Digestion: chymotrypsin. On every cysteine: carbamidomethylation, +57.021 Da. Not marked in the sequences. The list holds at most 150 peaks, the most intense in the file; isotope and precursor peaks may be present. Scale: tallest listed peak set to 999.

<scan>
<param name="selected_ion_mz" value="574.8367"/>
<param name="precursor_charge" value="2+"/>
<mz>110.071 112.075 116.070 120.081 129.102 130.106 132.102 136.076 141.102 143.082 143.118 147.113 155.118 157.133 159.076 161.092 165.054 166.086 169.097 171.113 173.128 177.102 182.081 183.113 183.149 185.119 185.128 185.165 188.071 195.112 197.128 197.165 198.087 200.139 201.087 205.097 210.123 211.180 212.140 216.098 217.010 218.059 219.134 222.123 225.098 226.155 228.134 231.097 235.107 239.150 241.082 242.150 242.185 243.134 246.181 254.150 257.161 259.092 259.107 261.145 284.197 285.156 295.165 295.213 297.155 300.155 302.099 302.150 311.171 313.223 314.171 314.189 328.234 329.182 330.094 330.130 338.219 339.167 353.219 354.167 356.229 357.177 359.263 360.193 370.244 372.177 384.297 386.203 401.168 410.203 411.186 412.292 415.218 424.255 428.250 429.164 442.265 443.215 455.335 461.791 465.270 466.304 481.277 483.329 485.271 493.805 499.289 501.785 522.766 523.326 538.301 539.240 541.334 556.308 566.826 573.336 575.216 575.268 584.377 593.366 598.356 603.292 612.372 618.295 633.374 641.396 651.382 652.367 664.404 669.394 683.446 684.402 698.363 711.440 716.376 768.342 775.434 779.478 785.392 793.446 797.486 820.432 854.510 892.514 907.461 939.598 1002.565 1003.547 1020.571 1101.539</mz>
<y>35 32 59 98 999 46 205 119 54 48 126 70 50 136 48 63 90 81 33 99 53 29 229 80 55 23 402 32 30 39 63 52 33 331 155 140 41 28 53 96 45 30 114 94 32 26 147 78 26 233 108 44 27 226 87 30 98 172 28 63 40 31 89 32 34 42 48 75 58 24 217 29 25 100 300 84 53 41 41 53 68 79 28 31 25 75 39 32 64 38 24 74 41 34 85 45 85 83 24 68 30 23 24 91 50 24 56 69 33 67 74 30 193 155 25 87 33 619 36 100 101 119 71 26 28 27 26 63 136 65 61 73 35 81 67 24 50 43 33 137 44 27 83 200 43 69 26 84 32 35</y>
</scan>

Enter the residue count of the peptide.
Residues: 10.

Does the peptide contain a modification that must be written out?
The answer is no.

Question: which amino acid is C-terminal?
Tyrosine, Y.

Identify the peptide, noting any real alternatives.
KQVEAKIGLY
Estimated confidence: 99%

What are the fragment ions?
182.081 [y1 +Y], 295.165 [y2 +L], 465.270 [y4 +IG], 593.366 [y5 +K], 664.404 [y6 +A], 793.446 [y7 +E], 892.514 [y8 +V], 1020.571 [y9 +Q], 257.161 [b2 +KQ], 356.229 [b3 +V], 485.271 [b4 +E], 556.308 [b5 +A], 684.402 [b6 +K], 797.486 [b7 +I], 854.510 [b8 +G], 775.434 [y7-H2O], 1002.565 [y9-H2O], 1003.547 [y9-NH3], 501.785 [y9-H2O++], 239.150 [b2-H2O], 338.219 [b3-H2O], 538.301 [b5-H2O], 779.478 [b7-H2O], 328.234 [a3], 284.197 [int(IGL)], 300.155 [int(VEA)], 311.171 [int(EAK-H2O)], 313.223 [int(AKI)], 329.182 [int(EAK)], 339.167 [int(QVE-H2O)], 357.177 [int(QVE)], 370.244 [int(AKIG)], 412.292 [int(KIGL)], 428.250 [int(VEAK)], 442.265 [int(EAKI)], 136.076 [immonium Y]

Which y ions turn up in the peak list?
y1, y2, y4, y5, y6, y7, y8 and y9.

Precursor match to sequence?
With a calculated m/z of 574.8373, the error comes to -1.1 ppm.

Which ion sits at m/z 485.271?
For m/z 485.271, the assignment is b4: the first 4 residues (KQVE), charge 1+.